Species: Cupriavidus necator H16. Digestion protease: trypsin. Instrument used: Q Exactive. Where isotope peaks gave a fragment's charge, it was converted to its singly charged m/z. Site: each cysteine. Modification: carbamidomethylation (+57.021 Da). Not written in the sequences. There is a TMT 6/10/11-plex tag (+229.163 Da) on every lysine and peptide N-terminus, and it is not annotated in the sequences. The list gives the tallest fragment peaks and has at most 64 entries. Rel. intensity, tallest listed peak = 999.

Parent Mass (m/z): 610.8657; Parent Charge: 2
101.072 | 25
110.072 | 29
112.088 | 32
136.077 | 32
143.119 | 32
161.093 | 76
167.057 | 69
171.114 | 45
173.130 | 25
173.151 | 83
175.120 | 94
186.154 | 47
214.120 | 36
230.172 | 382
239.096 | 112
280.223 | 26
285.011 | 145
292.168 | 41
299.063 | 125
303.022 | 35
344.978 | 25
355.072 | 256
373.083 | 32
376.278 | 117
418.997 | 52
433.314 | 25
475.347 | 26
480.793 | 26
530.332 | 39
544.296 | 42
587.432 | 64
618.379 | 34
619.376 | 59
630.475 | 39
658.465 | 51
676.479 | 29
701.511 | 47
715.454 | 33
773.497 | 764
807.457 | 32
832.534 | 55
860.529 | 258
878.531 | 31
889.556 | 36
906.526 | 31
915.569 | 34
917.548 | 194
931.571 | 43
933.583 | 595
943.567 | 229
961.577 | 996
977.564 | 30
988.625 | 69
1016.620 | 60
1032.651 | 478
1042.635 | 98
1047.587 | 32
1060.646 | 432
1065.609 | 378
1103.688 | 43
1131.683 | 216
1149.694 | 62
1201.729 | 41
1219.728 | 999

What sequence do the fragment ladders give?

For the precursor at m/z 610.8657 in charge state 2+, the neutral mass is 1219.717 Da.

b ladder, starting at 1.007 for a proton, read from the N-terminus:
b1 587.432: +586.425 = K(+229.16) with the terminal +229.16
b2 658.465: +71.033 = A
b3 773.497: +115.032 = D
b4 860.529: +87.032 = S
b5 961.577: +101.048 = T
b6 1060.646: +99.069 = V
b7 1131.683: +71.037 = A
Gap from the last b ion to MH+ - H2O: 71.03 = A

The peptide that matches is KADSTVAA, with a calculated mass of 1219.718 Da.

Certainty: 0.99
Annotated peaks: 161.093 -> y2+, 230.172 -> tag ion, 587.432 -> b1+, 630.475 -> a2+, 658.465 -> b2+, 773.497 -> b3+, 832.534 -> a4+, 860.529 -> b4+, 933.583 -> a5+, 943.567 -> b5-H2O+, 961.577 -> b5+, 1032.651 -> a6+, 1042.635 -> b6-H2O+, 1060.646 -> b6+, 1103.688 -> a7+, 1131.683 -> b7+